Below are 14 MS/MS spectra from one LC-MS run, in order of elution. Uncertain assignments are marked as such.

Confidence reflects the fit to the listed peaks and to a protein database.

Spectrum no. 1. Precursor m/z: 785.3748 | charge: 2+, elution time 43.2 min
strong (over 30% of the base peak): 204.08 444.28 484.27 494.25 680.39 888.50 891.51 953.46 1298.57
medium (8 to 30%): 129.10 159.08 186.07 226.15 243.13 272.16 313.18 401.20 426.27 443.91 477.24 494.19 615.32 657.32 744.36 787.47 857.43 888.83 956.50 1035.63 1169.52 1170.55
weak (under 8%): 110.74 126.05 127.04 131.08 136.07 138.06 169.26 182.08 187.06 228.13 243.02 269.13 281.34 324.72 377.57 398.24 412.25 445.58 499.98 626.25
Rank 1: SAIESEPQAYPKSY
Probability: 99%
PTMs: none
Elemental formula: C70H104N16O25
Explained intensity: 32%
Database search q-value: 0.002
From protein: Neuropeptide-like protein 7 (nlp-7, Q19569)
Fragment annotation:
ion	m/z
a2	131.08
immonium Y	136.07
b2	159.08
y1	182.08
b3	272.16
PKS internal	313.18
b4	401.20
y8++	477.24
y4	494.25
y5	657.32
y8	953.46
y11	1298.57

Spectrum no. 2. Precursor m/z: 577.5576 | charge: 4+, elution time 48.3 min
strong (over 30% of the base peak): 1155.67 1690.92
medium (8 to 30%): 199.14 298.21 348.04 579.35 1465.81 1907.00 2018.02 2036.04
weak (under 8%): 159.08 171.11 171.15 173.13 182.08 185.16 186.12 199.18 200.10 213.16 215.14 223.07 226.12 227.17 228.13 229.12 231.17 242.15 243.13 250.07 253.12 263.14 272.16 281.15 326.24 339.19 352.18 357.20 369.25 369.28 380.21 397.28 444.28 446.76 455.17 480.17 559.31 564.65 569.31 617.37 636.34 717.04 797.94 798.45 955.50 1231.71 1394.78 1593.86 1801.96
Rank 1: SAIESEPQAYPKSYRAIRIQ
Probability: 90%
PTMs: none
Elemental formula: C102H163N29O32
Explained intensity: 50%
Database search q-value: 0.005
From protein: Neuropeptide-like protein 7 (nlp-7, Q19569)
Fragment annotation:
ion	m/z
b2	159.08
QA internal	200.10
PQ internal	226.12
y2-H2O	242.15
y2-NH3	243.13
b3	272.16
y16+++	636.34
y18+++	717.04
y10	1231.71
y11	1394.78
y12	1465.81
y13	1593.86
y14	1690.92
y15-H2O	1801.96
y16	1907.00
y17-H2O	2018.02
y17	2036.04

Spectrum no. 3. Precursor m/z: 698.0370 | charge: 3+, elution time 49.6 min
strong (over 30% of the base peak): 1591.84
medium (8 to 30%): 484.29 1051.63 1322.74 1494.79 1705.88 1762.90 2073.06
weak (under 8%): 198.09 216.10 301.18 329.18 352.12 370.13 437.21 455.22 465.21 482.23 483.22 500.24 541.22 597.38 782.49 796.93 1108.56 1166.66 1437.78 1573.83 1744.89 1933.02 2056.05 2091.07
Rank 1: GTGLGNPGDGVDPATGKLPGGRV
Probability: 60%
Fragment annotation:
ion	m/z
b3-H2O	198.09
b3	216.10
b4	329.18
b6-H2O	482.23
b6-NH3	483.22
b6	500.24
y17++	796.93

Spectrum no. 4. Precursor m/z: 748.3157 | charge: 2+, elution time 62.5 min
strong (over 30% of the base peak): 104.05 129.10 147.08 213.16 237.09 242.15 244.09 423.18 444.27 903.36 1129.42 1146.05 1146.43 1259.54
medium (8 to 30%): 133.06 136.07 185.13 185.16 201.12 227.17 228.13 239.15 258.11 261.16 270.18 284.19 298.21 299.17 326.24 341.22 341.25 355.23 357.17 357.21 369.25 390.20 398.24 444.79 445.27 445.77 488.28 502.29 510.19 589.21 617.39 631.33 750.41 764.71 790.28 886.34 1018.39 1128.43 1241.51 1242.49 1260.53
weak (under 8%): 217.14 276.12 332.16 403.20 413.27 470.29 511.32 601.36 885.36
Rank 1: ADGTEDSNIDQLMS
Probability: 90%
PTMs: none
Elemental formula: C58H94N16O28S
Explained intensity: 40%
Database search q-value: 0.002
From protein: Neuropeptide-Like Protein (nlp-49, Q95YA3)
Fragment annotation:
ion	m/z
immonium M	104.05
y2	237.09
b3	244.09
y3-H2O	332.16
b6	589.21
b8	790.28
b9-H2O	885.36
b9-NH3	886.34
b9	903.36
b10	1018.39
b11-H2O	1128.43
b11-NH3	1129.42
b11	1146.43
b12-H2O	1241.51
b12-NH3	1242.49
b12	1259.54

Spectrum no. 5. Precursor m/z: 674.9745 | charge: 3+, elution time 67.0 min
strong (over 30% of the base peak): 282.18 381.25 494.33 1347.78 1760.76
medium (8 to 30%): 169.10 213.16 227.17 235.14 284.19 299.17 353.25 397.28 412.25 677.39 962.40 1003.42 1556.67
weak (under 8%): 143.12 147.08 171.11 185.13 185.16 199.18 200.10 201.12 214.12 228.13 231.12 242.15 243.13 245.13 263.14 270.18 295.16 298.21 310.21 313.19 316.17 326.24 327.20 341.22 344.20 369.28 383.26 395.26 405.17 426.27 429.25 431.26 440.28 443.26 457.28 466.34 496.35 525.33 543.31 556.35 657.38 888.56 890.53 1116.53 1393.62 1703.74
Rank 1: VYGFYNYLPKEEDDRD
Probability: 99%
PTMs: none
Elemental formula: C92H127N21O31
Explained intensity: 29%
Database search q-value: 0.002
From protein: Neuropeptide-Like Protein (nlp-57, Q19216)
Fragment annotation:
ion	m/z
a2	235.14
b2-H2O	245.13
b2	263.14
y3	405.17
y15++	962.40
y8	1003.42
y11	1393.62
y12	1556.67
y13	1703.74
y14	1760.76

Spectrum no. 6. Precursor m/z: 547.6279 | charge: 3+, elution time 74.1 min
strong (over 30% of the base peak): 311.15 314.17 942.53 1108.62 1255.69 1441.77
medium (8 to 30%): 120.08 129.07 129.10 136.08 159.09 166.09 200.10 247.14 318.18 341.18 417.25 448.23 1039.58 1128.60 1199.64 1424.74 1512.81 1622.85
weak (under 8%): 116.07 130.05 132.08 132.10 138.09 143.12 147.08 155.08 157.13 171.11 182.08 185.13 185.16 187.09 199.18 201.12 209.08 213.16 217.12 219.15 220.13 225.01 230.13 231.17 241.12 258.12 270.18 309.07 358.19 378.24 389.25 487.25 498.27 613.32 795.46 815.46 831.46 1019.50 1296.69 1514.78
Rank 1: GAAWFLRPNWKPPT
Probability: 99%
PTMs: none
Elemental formula: C80H113N21O17
Explained intensity: 47%
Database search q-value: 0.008
From protein: Neuropeptide-Like Protein (CELE_T20B3.14, Q8I109)
Fragment annotation:
ion	m/z
immonium F	120.08
b2	129.07
immonium W	159.09
b3	200.10
y2	217.12
AW-CO internal	230.13
AW internal	258.12
y3	314.17
y8++	498.27
y9	1108.62
y10	1255.69
y11	1441.77
y12	1512.81

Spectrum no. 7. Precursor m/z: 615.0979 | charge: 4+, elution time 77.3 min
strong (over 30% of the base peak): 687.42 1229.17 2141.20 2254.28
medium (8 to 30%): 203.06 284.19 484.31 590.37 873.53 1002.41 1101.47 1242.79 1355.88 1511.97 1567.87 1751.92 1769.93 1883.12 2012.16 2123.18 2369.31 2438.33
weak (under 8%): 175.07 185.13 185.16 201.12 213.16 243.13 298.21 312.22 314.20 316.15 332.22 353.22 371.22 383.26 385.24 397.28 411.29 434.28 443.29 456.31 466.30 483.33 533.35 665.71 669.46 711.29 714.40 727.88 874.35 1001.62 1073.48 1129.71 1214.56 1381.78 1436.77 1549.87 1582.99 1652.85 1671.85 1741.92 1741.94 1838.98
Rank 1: SDLEEHYAGVLLKKSVPGVLRF
Probability: 90%
PTMs: none
Elemental formula: C113H181N29O32
Explained intensity: 21%
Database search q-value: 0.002
From protein: FMRFamide-like neuropeptide 18 (flp-18, Q9N4V0)
Fragment annotation:
ion	m/z
a2	175.07
b2	203.06
b3	316.15
b6	711.29
b7	874.35
b9	1002.41
a10	1073.48
b10	1101.47
b11	1214.56
precursor++	1229.17
b15-H2O	1652.85
a16	1741.94
b16-H2O	1751.92
b16	1769.93

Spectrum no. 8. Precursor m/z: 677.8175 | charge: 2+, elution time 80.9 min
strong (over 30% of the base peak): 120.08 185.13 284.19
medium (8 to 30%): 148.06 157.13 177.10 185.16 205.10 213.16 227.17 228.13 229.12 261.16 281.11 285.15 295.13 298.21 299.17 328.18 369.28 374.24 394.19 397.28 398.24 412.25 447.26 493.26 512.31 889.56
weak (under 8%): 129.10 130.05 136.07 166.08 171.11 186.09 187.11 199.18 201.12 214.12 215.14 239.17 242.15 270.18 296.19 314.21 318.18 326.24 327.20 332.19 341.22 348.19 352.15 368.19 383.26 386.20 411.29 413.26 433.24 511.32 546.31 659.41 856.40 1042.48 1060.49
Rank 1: ALNSLDGQGFGFE
Probability: 99%
PTMs: none
Elemental formula: C60H87N15O21
Explained intensity: 27%
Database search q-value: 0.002
From protein: Neuropeptide-Like Protein (nlp-14, Q18915)
Fragment annotation:
ion	m/z
immonium F	120.08
y1-H2O	130.05
y1	148.06
a2	157.13
b2	185.13
y2	295.13
b3	299.17
y3	352.15
b4-H2O	368.19
b4	386.20
b9	856.40
b11-H2O	1042.48
b11	1060.49

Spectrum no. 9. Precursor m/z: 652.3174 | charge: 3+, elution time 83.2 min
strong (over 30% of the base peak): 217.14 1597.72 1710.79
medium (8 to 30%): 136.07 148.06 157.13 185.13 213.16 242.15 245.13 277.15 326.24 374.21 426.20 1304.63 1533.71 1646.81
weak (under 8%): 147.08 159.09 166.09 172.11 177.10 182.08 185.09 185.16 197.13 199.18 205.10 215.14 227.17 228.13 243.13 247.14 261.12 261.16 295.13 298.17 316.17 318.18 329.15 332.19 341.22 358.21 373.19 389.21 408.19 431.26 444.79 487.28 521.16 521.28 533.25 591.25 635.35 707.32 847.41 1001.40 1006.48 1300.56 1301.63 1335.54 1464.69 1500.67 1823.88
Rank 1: MILPSLADLHRYTM[Oxidation]YD
Probability: 85%
PTMs: oxidation on M14
Elemental formula: C87H135N21O26S2
Explained intensity: 49%
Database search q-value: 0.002
From protein: Neuropeptide-like protein 7 (nlp-7, Q19569)
Fragment annotation:
ion	m/z
immonium Y	136.07
LA-CO internal	157.13
PS internal	185.09
LA internal	185.13
IL-CO internal	199.18
a2	217.14
IL internal	227.17
b2	245.13
LPS internal	298.17
b3	358.21
y13+++	533.25
y11++	707.32
y7	1001.40
y10	1300.56
y12	1500.67
y13	1597.72
y14-CH4SO	1646.81
y14	1710.79
y15	1823.88

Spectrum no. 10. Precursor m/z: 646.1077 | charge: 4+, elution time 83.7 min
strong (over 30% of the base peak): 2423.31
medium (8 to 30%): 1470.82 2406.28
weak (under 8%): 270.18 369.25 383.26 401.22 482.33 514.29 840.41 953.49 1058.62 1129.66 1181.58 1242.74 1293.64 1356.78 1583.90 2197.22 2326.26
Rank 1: SAPESREQLINNLAESIITLRRA
Probability: 90%
PTMs: none
Elemental formula: C109H189N35O37
Explained intensity: 89%
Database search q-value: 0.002
From protein: Neuropeptide-like protein nlp-8 (nlp-8, Q93409)
Fragment annotation:
ion	m/z
y9	1058.62
y10	1129.66
y11	1242.74
y12	1356.78
y13	1470.82
y14	1583.90
y19	2197.22
y20	2326.26
y21-NH3	2406.28
y21	2423.31

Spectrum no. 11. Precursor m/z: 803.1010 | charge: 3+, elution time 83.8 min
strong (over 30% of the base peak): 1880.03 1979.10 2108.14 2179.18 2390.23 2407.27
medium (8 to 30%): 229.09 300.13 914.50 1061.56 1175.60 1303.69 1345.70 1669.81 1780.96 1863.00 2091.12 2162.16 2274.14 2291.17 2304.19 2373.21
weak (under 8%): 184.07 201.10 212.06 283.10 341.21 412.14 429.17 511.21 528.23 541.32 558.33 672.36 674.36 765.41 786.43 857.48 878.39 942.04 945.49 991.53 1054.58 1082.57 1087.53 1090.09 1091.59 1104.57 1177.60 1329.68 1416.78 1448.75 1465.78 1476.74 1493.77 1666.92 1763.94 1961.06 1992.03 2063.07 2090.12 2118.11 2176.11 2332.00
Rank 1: NNAEVVNHILKNFGALDRLGDV-[Amidated]
Probability: 99%
PTMs: amidation on the C-terminus
Elemental formula: C105H171N33O32
Explained intensity: 73%
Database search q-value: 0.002
From protein: Pigment dispersing factor homolog pdf-2 (pdf-2, G5EGC3)
Fragment annotation:
ion	m/z
a2	201.10
b2-NH3	212.06
b2	229.09
b3-NH3	283.10
b3	300.13
b4-NH3	412.14
b4	429.17
b5-NH3	511.21
b5	528.23
y5	558.33
y7	786.43
y8	857.48
y9	914.50
y19++	1054.58
y10	1061.56
b10-NH3	1087.53
y20++	1090.09
b10	1104.57
y11	1175.60
y12	1303.69
b12-NH3	1329.68
y13	1416.78
a13	1465.78
b13-NH3	1476.74
b13	1493.77
y15	1666.92
y16-NH3	1763.94
y16	1780.96
y17-NH3	1863.00
y17	1880.03
y18	1979.10
y19-H2O	2090.12
y19-NH3	2091.12
y19	2108.14
y20-NH3	2162.16
y20	2179.18
b21-NH3	2274.14
b21	2291.17
precursor	2407.27

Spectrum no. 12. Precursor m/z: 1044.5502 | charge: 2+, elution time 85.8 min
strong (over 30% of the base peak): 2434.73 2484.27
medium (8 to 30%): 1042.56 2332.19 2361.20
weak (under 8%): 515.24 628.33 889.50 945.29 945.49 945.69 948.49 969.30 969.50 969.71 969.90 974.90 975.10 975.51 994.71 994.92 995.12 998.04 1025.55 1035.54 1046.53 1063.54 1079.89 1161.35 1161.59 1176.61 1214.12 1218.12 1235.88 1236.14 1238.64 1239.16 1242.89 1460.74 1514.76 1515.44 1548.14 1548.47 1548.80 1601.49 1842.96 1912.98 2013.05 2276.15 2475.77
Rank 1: SNAELINGLIGM[Oxidation]DLGKLSAVG
Probability: 90%
PTMs: oxidation on M12
Elemental formula: C89H154N24O31S
Explained intensity: 8%
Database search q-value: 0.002
From protein: Pigment dispersing factor homolog pdf-1 (pdf-1, G8JYC6)
Fragment annotation:
ion	m/z
b5	515.24
b6	628.33
b19-H2O++	948.49
b20-H2O++	998.04
b10	1025.55
precursor-H2O++	1035.54
y11	1063.54
y12	1176.61
y15	1460.74
b15	1514.76
b18	1842.96
b20	2013.05

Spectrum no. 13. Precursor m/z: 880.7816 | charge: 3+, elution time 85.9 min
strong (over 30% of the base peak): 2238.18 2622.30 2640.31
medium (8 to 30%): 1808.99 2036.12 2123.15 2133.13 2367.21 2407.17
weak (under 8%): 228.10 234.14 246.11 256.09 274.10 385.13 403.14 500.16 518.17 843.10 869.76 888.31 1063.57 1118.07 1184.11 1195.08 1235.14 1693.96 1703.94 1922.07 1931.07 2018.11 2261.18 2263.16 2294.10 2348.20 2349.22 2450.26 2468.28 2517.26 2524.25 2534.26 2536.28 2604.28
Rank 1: DGTEDSNIDQLMSRVYRTVLLKS
Probability: 90%
PTMs: none
Elemental formula: C111H186N32O40S
Explained intensity: 76%
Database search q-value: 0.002
From protein: Neuropeptide-Like Protein (nlp-49, Q95YA3)
Fragment annotation:
ion	m/z
y2	234.14
a3	246.11
b3-H2O	256.09
b3	274.10
b4-H2O	385.13
b4	403.14
b5-H2O	500.16
b5	518.17
y20++	1184.11
b21-H2O++	1195.08
y14	1693.96
y15	1808.99
y16	1922.07
y17-H2O	2018.11
y17	2036.12
y18	2123.15
y19	2238.18
b20	2294.10
y20-H2O	2349.22
y20	2367.21
b21	2407.17
y21-H2O	2450.26
y21	2468.28
b22-H2O	2517.26
precursor	2640.31

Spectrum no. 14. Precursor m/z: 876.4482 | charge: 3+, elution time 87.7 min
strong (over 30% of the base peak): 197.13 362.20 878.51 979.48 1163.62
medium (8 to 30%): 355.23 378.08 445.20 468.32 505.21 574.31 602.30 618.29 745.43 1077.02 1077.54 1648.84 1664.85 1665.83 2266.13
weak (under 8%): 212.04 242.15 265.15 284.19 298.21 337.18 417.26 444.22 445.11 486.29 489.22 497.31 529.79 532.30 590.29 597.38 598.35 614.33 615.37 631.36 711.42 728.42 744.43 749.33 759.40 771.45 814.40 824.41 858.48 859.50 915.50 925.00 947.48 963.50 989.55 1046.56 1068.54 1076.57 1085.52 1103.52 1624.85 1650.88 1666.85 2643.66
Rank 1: FLRVPSAFASSPGLSMPPYM[Oxidation]IPVF
Probability: 90%
PTMs: oxidation on M20
Elemental formula: C125H187N27O31S2
Explained intensity: 41%
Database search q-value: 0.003
From protein: Lipase_GDSL domain-containing protein (CELE_F13H8.11, Q95QL1)
Fragment annotation:
ion	m/z
y2	265.15
y3	362.20
b3	417.26
PPYM[Oxidation] internal	505.21
b10-H2O++	529.79
PPYM[Oxidation]I internal	618.29
b15++	759.40
b7	771.45
y8	979.48
b9	989.55
b20++	1077.02
b11	1163.62
b16	1648.84
b21	2266.13

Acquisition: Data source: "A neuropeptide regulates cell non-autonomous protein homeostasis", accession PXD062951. The sample originates from Caenorhabditis elegans. The study asks how activating the endoplasmic reticulum unfolded protein response in glia signals to peripheral tissues in C. elegans, and which neuropeptides are involved. Endogenous neuropeptides were profiled in day 2 adult worms from different strains, with ten replicates per strain, alongside genetic screens that pointed to FLP-17. Frozen worm pellets homogenized in 90:9:1 methanol/water/acetic acid, sonicated, delipidated with hexane, size-exclusion filtered (>700 Da) and C18 desalted; peptidomics on a Q Exactive. Recorded for this sample: material: whole worms (adult hermaphrodites); time: day 2 of adulthood; medium: liquid culture with E. coli OP50; extract: methanol/water/acetic acid peptide extract, delipidated, size-excluded, C18 desalted. Digestion protocol: none (no protease). Spectra were acquired on Q Exactive.